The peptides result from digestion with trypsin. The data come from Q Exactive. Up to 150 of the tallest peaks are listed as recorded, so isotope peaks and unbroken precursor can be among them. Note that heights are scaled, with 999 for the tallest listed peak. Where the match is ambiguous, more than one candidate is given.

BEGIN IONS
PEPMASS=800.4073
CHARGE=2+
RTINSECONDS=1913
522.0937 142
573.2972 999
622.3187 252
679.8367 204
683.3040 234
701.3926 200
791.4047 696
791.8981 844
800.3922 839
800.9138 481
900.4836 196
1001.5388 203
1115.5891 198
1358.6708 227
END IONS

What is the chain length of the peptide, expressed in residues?
Number of residues: 14.

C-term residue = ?
R, arginine.

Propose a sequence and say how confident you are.
  QLDQNTQAKPTAER | very high

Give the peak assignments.
573.2972 y5, 701.3926 y6, 900.4836 y8, 1001.5388 y9, 1115.5891 y10, 622.3187 y11^2, 1358.6708 y12, 679.8367 y12^2, 683.3040 b6-NH3, 791.4047 prec-H2O^2, 791.8981 prec-NH3^2